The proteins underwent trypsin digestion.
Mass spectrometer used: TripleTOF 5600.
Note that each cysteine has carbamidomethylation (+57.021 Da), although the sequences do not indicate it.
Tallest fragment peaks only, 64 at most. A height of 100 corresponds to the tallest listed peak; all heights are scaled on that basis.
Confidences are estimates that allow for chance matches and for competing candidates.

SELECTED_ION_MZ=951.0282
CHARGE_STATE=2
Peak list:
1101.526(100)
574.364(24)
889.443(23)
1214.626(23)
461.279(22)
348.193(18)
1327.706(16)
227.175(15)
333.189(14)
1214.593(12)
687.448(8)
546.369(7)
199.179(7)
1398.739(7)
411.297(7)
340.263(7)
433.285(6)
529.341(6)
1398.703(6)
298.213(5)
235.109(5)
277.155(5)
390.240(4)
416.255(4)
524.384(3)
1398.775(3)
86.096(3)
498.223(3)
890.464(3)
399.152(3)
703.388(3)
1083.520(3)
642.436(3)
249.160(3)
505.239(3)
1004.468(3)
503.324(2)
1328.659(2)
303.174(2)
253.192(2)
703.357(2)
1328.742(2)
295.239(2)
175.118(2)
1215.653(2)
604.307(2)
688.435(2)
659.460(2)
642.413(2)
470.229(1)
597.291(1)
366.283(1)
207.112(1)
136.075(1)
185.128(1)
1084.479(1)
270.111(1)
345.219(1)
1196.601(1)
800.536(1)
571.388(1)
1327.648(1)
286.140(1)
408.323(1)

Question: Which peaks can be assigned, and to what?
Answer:
| m/z | ion |
|---|---|
| 175.118 | y1 |
| 333.189 | y3 |
| 505.239 | y5 |
| 604.307 | y6 |
| 703.388 | y7 |
| 889.443 | y9 |
| 1004.468 | y10 |
| 1101.526 | y11 |
| 1214.593 | y12 |
| 1327.706 | y13 |
| 1398.739 | y14 |
| 227.175 | b2 |
| 340.263 | b3 |
| 503.324 | b4 |
| 574.364 | b5 |
| 687.448 | b6 |
| 800.536 | b7 |
| 1083.520 | y11-H2O |
| 1084.479 | y11-NH3 |
| 1196.601 | y12-H2O |
| 199.179 | a2 |
| 546.369 | a5 |
| 185.128 | internal AI |
| 207.112 | internal YA-CO |
| 235.109 | internal YA |
| 249.160 | internal IY-CO |
| 270.111 | internal PDG |
| 277.155 | internal IY |
| 286.140 | internal GEV |
| 298.213 | internal AIL |
| 348.193 | internal IYA |
| 390.240 | internal LIY |
| 399.152 | internal PDGE |
| 461.279 | internal LIYA |
| 498.223 | internal PDGEV |
| 597.291 | internal PDGEVV |
| 86.096 | imm. L/I |
| 136.075 | imm. Y |

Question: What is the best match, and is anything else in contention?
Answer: LLIYAILPDGEVVGDSAR, 0.99

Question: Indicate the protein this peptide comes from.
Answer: Alpha-2-macroglobulin (A2M, Q7SIH1, Bos taurus), residues 540 to 557.

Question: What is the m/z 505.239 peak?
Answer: The m/z 505.239 peak is y5, meaning the last 5 residues (GDSAR), charge 1+.

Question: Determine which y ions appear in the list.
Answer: y1, y3, y5, y6, y7, y9, y10, y11, y12, y13 and y14.